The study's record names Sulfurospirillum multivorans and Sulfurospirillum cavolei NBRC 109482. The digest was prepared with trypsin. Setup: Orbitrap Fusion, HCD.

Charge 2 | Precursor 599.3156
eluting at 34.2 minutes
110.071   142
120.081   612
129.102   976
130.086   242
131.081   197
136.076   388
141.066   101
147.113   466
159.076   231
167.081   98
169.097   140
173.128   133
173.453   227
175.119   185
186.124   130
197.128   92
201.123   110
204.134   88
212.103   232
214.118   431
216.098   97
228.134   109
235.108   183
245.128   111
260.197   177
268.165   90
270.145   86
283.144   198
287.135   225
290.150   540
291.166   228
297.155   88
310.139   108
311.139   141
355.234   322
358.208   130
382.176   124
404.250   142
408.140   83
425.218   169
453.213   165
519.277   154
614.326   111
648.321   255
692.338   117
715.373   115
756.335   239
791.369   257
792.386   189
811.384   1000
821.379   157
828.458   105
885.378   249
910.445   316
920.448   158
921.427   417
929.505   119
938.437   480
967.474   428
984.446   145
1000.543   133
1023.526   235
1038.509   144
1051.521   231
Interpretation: SERPTYGFLK [90%]
Elemental formula: C55H84N14O16
Calculated monoisotopic mass: 1196.6190 Da
Bonds covered: 3 of 9
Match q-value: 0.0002
Residues the ladder does not order: S1-G7
Fragment assignments:
110.071   142 [n/a]
120.081   612 [imm F]
129.102   976 [y1-H2O]
130.086   242 [y1-NH3]
131.081   197 [n/a]
136.076   388 [imm Y]
141.066   101 [n/a]
147.113   466 [y1]
159.076   231 [n/a]
167.081   98 [n/a]
169.097   140 [n/a]
173.128   133 [n/a]
173.453   227 [n/a]
175.119   185 [n/a]
186.124   130 [n/a]
197.128   92 [n/a]
201.123   110 [n/a]
204.134   88 [n/a]
212.103   232 [n/a]
214.118   431 [n/a]
216.098   97 [n/a]
228.134   109 [n/a]
235.108   183 [n/a]
245.128   111 [n/a]
260.197   177 [y2]
268.165   90 [n/a]
270.145   86 [n/a]
283.144   198 [n/a]
287.135   225 [n/a]
290.150   540 [n/a]
291.166   228 [n/a]
297.155   88 [n/a]
310.139   108 [n/a]
311.139   141 [n/a]
355.234   322 [n/a]
358.208   130 [n/a]
382.176   124 [n/a]
404.250   142 [n/a]
408.140   83 [n/a]
425.218   169 [n/a]
453.213   165 [b4-NH3]
519.277   154 [n/a]
614.326   111 [n/a]
648.321   255 [n/a]
692.338   117 [n/a]
715.373   115 [n/a]
756.335   239 [n/a]
791.369   257 [b7]
792.386   189 [n/a]
811.384   1000 [n/a]
821.379   157 [n/a]
828.458   105 [n/a]
885.378   249 [n/a]
910.445   316 [a8]
920.448   158 [n/a]
921.427   417 [n/a]
929.505   119 [n/a]
938.437   480 [b8]
967.474   428 [n/a]
984.446   145 [n/a]
1000.543   133 [n/a]
1023.526   235 [a9]
1038.509   144 [n/a]
1051.521   231 [b9]